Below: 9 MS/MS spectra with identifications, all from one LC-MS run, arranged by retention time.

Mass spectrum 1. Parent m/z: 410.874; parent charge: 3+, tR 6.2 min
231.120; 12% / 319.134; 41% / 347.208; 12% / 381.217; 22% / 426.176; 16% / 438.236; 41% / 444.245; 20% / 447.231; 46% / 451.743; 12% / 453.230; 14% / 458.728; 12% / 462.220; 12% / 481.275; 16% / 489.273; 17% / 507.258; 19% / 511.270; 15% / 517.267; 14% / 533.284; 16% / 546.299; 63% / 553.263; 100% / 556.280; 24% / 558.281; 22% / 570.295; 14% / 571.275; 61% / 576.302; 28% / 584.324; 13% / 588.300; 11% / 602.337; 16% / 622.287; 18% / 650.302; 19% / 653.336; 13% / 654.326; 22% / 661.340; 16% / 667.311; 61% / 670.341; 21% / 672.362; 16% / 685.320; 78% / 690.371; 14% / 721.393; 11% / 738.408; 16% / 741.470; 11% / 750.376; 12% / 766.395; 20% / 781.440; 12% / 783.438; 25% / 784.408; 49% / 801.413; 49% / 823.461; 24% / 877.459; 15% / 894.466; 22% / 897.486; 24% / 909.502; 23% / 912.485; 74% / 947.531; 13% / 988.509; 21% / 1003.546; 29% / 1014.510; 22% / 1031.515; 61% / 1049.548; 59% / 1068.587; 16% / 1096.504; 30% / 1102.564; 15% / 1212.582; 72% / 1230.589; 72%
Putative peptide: EIRGDNVKHY (prob. 99%)
Bond coverage: 6 of 9 | Species: Homo sapiens | Measured neutral mass: 1229.600 Da | Residues whose order the peaks leave open: E1-I2, R3-D5
Peak assignments:
- y2, 319.134
- b3-H2O, 381.217
- b4-H2O, 438.236
- y3, 447.231
- y4, 546.299
- b5-H2O, 553.263
- b5, 571.275
- b6-H2O, 667.311
- b6, 685.320
- b7-H2O, 766.395
- b7, 784.408
- b8-H2O, 894.466
- b8, 912.485
- y8, 988.509
- b9-H2O, 1031.515
- b9, 1049.548

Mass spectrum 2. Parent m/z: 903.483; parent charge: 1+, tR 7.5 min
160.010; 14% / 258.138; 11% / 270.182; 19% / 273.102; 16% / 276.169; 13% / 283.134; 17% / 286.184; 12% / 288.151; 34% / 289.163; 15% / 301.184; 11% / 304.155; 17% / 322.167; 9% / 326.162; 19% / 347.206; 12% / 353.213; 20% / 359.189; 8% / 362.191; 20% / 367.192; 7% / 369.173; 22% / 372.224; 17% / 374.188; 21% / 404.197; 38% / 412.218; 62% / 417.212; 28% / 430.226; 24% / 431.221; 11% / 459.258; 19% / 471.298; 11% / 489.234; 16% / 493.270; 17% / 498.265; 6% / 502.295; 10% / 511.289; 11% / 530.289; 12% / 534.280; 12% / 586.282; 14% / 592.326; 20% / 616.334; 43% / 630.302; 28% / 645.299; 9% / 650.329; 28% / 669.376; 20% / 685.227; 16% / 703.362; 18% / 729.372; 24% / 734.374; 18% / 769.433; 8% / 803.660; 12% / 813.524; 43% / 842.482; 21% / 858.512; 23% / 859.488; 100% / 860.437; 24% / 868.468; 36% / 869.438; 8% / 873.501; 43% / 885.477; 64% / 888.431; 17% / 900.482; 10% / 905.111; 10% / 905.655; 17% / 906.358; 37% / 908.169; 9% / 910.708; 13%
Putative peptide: TVSAAVAER (prob. 99%)
Bond coverage: 6 of 8 | Species: Homo sapiens | Measured neutral mass: 902.476 Da | Residues whose order the peaks leave open: T1-V2, V6-A7
Peak assignments:
- internal VSA, 258.138
- b3, 288.151
- y2, 304.155
- b4, 359.189
- b5-H2O, 412.218
- b5, 430.226
- b6-H2O, 511.289
- y6, 616.334
- y7, 703.362
- b8, 729.372
- prec-H2O, 885.477

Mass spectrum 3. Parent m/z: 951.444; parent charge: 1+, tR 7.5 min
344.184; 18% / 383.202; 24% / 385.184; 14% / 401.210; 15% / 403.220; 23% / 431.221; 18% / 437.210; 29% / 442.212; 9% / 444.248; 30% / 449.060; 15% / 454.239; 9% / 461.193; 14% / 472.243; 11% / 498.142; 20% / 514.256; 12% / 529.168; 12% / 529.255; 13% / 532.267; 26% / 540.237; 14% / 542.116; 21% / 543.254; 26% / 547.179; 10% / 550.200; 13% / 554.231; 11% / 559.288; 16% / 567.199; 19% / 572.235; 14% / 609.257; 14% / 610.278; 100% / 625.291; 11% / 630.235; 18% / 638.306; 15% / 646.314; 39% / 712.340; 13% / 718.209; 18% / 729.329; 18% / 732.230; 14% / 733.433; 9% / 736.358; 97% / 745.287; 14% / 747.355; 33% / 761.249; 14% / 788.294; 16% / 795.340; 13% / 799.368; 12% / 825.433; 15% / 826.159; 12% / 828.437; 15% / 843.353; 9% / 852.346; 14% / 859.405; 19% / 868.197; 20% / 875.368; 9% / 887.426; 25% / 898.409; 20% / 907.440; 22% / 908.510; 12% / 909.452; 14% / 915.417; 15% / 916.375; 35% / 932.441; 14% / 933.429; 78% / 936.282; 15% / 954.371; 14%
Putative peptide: SQKGASSTW (prob. 99%)
Bond coverage: 7 of 8 | Species: Homo sapiens | Measured neutral mass: 950.437 Da | Residues whose order the peaks leave open: S1-Q2
Peak assignments:
- b3, 344.184
- b4-H2O, 383.202
- b4, 401.210
- a5, 444.248
- b5-H2O, 454.239
- b5, 472.243
- b6, 559.288
- b7, 646.314
- b8-H2O, 729.329
- y7, 736.358
- b8, 747.355
- prec-H2O, 933.429

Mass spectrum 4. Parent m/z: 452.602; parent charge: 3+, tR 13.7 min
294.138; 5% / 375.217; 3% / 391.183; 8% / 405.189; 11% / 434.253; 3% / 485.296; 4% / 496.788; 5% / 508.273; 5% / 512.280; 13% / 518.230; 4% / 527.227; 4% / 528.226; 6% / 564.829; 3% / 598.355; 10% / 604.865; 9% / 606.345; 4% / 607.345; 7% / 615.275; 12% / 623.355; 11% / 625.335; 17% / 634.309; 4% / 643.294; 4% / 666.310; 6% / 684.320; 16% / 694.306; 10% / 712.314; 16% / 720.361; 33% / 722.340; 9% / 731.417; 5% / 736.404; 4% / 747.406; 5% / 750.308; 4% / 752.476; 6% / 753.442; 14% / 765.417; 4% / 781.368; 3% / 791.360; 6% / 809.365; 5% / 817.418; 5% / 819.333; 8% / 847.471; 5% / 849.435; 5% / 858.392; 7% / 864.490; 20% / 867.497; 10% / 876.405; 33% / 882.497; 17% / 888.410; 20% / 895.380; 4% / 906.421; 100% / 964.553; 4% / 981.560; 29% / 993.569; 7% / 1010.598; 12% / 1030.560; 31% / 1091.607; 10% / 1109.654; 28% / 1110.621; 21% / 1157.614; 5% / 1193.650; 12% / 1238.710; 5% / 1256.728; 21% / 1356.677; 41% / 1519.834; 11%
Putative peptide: FVKVEKIHEKV (prob. 99%)
Bond coverage: 9 of 10 | Species: Homo sapiens | Measured neutral mass: 1354.784 Da | Residues whose order the peaks leave open: K3-V4
Peak assignments:
- y3, 375.217
- internal KVEK, 485.296
- y4, 512.280
- y10^2+, 604.865
- y5-H2O, 607.345
- b6, 731.417
- y6-NH3, 736.404
- y6, 753.442
- y7-H2O, 864.490
- y7, 882.497
- b8-NH3, 964.553
- b8, 981.560
- y9, 1109.654
- b9, 1110.621
- b10, 1238.710

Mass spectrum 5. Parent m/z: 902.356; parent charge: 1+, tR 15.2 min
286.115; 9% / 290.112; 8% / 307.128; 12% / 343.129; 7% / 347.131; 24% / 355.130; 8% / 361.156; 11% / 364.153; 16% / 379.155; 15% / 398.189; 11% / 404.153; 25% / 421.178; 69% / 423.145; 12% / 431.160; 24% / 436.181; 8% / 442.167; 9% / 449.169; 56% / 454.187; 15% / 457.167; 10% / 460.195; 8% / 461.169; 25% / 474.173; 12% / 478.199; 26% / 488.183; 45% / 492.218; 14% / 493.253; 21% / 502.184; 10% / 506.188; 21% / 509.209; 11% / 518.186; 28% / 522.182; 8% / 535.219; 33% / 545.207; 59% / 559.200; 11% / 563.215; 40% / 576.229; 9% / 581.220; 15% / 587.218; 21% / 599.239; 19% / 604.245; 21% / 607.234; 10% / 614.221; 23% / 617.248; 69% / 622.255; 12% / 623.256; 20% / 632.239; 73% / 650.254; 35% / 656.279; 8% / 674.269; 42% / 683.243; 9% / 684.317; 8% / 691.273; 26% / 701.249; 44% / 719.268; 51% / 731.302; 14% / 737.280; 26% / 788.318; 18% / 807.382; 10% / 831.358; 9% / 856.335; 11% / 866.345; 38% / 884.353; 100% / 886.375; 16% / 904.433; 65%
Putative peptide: GGGGGYGGSSF (prob. 99%)
Bond coverage: 9 of 10 | Species: Homo sapiens | Measured neutral mass: 901.349 Da | Residues whose order the peaks leave open: none
Peak assignments:
- b5, 286.115
- y4-H2O, 379.155
- a6, 421.178
- b6-H2O, 431.160
- y5-H2O, 436.181
- b6, 449.169
- y5, 454.187
- a7, 478.199
- b7-H2O, 488.183
- b7, 506.188
- a8, 535.219
- b8-H2O, 545.207
- b8, 563.215
- y6-H2O, 599.239
- y6, 617.248
- a9, 622.255
- b9-H2O, 632.239
- b9, 650.254
- y7-H2O, 656.279
- y7, 674.269
- b10-H2O, 719.268
- y8, 731.302
- b10, 737.280
- y9, 788.318
- prec-H2O, 884.353

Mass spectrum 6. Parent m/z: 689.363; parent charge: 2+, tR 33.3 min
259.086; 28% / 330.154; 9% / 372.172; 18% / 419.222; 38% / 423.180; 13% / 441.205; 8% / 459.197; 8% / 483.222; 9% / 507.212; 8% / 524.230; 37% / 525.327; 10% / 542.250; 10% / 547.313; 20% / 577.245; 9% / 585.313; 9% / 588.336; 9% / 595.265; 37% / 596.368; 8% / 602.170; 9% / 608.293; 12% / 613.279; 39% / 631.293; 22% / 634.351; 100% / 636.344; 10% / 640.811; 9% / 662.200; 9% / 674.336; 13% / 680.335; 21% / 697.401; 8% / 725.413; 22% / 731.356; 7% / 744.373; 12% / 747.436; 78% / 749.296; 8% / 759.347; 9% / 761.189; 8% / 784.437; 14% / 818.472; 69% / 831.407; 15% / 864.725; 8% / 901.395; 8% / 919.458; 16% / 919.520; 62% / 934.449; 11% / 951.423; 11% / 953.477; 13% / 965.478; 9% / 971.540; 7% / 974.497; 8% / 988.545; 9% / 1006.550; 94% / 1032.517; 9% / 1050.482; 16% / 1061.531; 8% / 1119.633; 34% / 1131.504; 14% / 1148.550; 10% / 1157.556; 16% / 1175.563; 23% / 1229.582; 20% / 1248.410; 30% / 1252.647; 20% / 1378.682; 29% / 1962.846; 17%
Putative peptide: EEISTAISKPVGF (prob. 99%)
Bond coverage: 8 of 12 | Measured neutral mass: 1376.711 Da | Residues whose order the peaks leave open: P10-F13
Peak assignments:
- b2, 259.086
- b3, 372.172
- y4, 419.222
- b4, 459.197
- b5-H2O, 542.250
- y5, 547.313
- b6-H2O, 613.279
- b6, 631.293
- y6, 634.351
- b7, 744.373
- y7, 747.436
- y8, 818.472
- b8, 831.407
- y9, 919.520
- y10-H2O, 988.545
- y10, 1006.550
- y11, 1119.633
Probably co-isolated: ETVVERM[+15.9949]LSNW/2 at m/z 690.33, with y7 951.423, b8 974.497, y8 1050.482, b9 1061.531, b10 1175.563

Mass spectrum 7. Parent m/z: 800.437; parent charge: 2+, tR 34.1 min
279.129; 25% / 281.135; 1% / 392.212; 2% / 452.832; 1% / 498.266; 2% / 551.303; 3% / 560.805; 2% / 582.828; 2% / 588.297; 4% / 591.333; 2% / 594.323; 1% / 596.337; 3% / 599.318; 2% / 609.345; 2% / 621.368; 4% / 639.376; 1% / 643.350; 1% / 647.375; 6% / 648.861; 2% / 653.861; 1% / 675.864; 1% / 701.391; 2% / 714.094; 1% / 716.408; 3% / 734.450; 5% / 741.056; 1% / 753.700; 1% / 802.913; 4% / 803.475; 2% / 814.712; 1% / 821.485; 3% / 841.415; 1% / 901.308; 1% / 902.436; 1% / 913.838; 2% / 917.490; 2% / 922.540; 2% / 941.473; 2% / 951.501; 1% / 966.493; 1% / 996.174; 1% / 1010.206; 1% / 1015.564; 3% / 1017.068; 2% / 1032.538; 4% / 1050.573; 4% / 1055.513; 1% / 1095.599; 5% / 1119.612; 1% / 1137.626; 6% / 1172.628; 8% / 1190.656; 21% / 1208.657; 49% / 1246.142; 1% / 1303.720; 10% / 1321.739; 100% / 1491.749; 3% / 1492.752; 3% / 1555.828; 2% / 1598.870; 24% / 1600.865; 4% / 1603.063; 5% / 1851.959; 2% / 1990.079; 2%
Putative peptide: EKIHLISTQSAIPY (prob. 99%)
Bond coverage: 8 of 13 | Species: Homo sapiens | Measured neutral mass: 1598.859 Da | Residues whose order the peaks leave open: E1-L5, P13-Y14
Peak assignments:
- y2, 279.129
- y3, 392.212
- b10-NH3^2+, 560.805
- b5, 621.368
- b13-NH3^2+, 701.391
- b6, 734.450
- b7-H2O, 803.475
- b7, 821.485
- b8, 922.540
- b9, 1050.573
- b10-H2O, 1119.612
- b10, 1137.626
- b11-H2O, 1190.656
- b11, 1208.657
- b12-H2O, 1303.720
- b12, 1321.739

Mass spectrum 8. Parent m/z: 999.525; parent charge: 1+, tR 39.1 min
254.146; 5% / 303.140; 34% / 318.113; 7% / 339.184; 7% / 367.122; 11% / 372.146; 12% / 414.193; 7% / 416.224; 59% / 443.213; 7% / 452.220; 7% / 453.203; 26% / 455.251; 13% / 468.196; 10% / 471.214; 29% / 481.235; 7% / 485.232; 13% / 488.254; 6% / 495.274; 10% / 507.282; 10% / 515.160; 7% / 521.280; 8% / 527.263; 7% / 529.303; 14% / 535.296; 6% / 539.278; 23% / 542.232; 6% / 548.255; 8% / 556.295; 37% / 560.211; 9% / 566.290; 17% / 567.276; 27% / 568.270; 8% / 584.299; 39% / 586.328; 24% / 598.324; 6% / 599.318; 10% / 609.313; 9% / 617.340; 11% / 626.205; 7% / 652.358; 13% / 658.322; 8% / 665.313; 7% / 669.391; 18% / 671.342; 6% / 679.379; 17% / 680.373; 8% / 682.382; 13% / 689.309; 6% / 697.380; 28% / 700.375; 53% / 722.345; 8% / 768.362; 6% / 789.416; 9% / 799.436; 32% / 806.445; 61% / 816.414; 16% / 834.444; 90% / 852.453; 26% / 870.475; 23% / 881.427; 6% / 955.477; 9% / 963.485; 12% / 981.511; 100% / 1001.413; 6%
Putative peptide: EAVNGILHF (prob. 99%)
Bond coverage: 8 of 8 | Species: Homo sapiens | Measured neutral mass: 998.518 Da | Residues whose order the peaks leave open: none
Peak assignments:
- y2, 303.140
- b4, 414.193
- y3, 416.224
- a5, 443.213
- b5-H2O, 453.203
- b5, 471.214
- y4, 529.303
- a6, 556.295
- b6-H2O, 566.290
- b6-NH3, 567.276
- b6-NH3 M+1, 568.270
- b6, 584.299
- y5, 586.328
- a7, 669.391
- b7, 697.380
- y6, 700.375
- y7, 799.436
- a8, 806.445
- b8, 834.444
- y8, 870.475
- prec-H2O, 981.511

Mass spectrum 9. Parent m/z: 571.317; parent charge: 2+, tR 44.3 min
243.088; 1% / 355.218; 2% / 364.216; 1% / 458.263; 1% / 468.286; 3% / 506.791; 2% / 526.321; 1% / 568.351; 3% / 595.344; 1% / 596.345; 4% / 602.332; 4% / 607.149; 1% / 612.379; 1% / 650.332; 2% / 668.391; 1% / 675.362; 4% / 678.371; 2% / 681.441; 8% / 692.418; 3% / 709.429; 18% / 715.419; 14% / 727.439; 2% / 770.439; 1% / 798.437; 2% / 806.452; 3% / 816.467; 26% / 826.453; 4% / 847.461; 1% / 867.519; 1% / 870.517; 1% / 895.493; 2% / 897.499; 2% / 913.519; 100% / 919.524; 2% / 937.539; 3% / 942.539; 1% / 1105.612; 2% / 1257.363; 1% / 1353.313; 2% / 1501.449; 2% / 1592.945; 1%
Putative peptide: EVPTLRQLW (prob. 99%)
Bond coverage: 6 of 8 | Species: Homo sapiens | Measured neutral mass: 1140.619 Da | Residues whose order the peaks leave open: R6-L8
Peak assignments:
- internal PTLR, 468.286
- y8^2+, 506.791
- internal PTLRQ, 596.345
- y4, 602.332
- internal PTLRQL, 709.429
- y5, 715.419
- b7-H2O, 806.452
- y6, 816.467
- y7, 913.519
- b8-H2O, 919.524
- b8, 937.539

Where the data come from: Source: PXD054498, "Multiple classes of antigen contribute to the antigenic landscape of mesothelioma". The origin of the sample is Homo sapiens. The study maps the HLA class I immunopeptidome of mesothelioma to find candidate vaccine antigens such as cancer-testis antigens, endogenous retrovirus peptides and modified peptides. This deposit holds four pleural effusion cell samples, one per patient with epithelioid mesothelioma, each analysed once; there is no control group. Sample details: material: pleural effusion cells; clinical group: epithelioid malignant pleural mesothelioma; extract: HLA class I peptides (W6/32 immunoprecipitation). The spectra come from peptides that were not subjected to protease digestion. MS used: Bruker Daltonics timsTOF series.